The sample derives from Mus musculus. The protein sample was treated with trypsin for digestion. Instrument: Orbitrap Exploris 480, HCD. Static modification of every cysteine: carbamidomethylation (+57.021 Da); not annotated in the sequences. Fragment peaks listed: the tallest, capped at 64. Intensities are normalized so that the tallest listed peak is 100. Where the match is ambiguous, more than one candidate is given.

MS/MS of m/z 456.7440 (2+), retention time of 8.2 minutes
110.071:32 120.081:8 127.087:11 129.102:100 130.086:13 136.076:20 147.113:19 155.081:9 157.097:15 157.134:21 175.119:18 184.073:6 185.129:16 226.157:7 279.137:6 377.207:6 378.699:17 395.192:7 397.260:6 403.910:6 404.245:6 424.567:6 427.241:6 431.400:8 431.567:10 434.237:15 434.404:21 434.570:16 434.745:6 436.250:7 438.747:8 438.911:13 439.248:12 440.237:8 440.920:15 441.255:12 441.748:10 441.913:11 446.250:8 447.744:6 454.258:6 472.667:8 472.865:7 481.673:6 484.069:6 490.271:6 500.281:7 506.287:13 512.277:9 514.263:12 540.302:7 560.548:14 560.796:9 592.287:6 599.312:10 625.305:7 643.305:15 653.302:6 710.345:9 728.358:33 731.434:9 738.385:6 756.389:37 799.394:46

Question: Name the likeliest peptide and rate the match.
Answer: GVLEHTEK
Estimated confidence: high

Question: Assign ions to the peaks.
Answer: {"y1": 147.113, "y3": 377.207, "y4": 514.263, "y5": 643.305, "y6": 756.389, "y6++": 378.699, "b2": 157.097, "y1-NH3": 130.086, "y6-H2O": 738.385, "a2": 129.102, "immonium H": 110.071}

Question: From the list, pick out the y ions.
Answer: y1, y3, y4, y5 and y6.

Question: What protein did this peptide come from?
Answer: Synaptosomal-associated protein 29 (Snap29, Q9ERB0), residues 86 to 93.

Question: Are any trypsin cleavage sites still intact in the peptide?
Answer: Zero.

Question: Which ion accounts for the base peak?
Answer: It is a2 at m/z 129.102: the first 2 residues (GV), charge 1+, minus CO.